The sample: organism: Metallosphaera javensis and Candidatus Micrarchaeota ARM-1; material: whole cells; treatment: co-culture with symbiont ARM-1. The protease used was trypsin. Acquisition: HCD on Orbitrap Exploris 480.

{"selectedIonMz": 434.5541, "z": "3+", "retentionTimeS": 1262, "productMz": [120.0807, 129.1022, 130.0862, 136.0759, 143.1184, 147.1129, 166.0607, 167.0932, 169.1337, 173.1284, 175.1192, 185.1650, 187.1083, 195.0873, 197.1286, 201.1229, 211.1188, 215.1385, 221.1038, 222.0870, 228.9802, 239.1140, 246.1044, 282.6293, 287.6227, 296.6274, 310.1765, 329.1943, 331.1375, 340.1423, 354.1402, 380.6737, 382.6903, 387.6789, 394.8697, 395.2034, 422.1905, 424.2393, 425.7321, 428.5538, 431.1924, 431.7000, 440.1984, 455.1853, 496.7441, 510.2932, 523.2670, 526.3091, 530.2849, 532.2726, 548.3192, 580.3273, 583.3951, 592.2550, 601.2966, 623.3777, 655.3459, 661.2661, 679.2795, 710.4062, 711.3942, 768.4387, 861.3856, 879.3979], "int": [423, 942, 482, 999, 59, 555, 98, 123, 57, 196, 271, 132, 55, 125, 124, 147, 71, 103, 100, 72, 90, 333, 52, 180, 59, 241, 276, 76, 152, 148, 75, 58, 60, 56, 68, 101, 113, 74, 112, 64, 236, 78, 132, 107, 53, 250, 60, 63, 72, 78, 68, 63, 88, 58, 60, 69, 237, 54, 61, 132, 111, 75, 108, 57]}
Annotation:
- 147.1129: y1
- 310.1765: y2
- 510.2932: y4
- 623.3777: y5
- 710.4062: y6
- 424.2393: y7^2
- 532.2726: y9^2
- 239.1140: b2
- 455.1853: b4
- 592.2550: b5
- 296.6274: b5^2
- 679.2795: b6
- 340.1423: b6^2
- 879.3979: b8
- 440.1984: b8^2
- 496.7441: b9^2
- 129.1022: y1-H2O
- 130.0862: y1-NH3
- 523.2670: y9-H2O^2
- 221.1038: b2-H2O
- 287.6227: b5-H2O^2
- 661.2661: b6-H2O
- 331.1375: b6-H2O^2
- 387.6789: b7-H2O^2
- 861.3856: b8-H2O
- 431.1924: b8-H2O^2
- 211.1188: a2
- 428.5538: precursor-H2O^3
- 173.1284: internal SI-CO
- 201.1229: internal SI
- 354.1402: internal HTD
- 136.0759: imm Y
Possible peptides:
* THTDHSISLYK: 99%
Mods: none
Error: -0.5 ppm
Matched intensity: 65%
Backbone bonds with an ion: 8 of 10
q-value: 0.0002
Observed mass: 1300.640 Da